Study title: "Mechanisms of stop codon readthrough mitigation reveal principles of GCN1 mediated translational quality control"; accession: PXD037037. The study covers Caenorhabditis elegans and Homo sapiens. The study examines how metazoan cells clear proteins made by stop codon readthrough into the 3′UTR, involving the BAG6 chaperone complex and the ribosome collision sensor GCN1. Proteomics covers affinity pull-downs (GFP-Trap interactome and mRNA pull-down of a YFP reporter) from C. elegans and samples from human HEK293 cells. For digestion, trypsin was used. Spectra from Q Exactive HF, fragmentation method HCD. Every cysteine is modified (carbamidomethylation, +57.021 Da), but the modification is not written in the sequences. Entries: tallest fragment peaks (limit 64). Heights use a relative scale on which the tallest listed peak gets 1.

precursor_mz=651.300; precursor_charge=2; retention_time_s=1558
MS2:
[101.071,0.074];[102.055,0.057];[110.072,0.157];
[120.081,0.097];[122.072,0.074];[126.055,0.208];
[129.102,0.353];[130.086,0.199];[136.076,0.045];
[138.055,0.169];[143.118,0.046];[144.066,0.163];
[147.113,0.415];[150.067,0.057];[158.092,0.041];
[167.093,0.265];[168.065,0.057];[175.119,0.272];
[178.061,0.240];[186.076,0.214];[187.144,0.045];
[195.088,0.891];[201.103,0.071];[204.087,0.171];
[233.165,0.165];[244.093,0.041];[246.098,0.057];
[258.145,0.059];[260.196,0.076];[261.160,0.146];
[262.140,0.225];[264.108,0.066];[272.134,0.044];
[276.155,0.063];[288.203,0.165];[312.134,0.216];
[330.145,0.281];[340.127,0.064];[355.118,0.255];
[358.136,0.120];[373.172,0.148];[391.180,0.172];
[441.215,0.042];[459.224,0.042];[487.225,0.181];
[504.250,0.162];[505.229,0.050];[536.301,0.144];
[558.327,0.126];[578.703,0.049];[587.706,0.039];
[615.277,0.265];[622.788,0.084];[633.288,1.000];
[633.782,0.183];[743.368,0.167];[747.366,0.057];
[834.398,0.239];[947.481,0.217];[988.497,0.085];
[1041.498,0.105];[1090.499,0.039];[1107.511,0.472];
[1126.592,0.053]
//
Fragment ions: {"102.055": "imm. E", "110.072": "imm. H", "158.092": "y1-NH3+", "167.093": "a2+", "175.119": "y1+", "195.088": "b2+", "288.203": "y2+", "355.118": "b3+", "622.788": "y10++", "747.366": "y6+", "834.398": "y7+", "947.481": "y8+", "1107.511": "y9+"}
Interpretation: GHCLSNSEEIR
Confidence: 99%
Not ruled out: none close
Modified residues: only the fixed ones
Chemical formula: C51H84N18O20S
Bonds covered: 7 of 10
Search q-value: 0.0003
Taxon: Caenorhabditis elegans
Observed mass: 1300.585 Da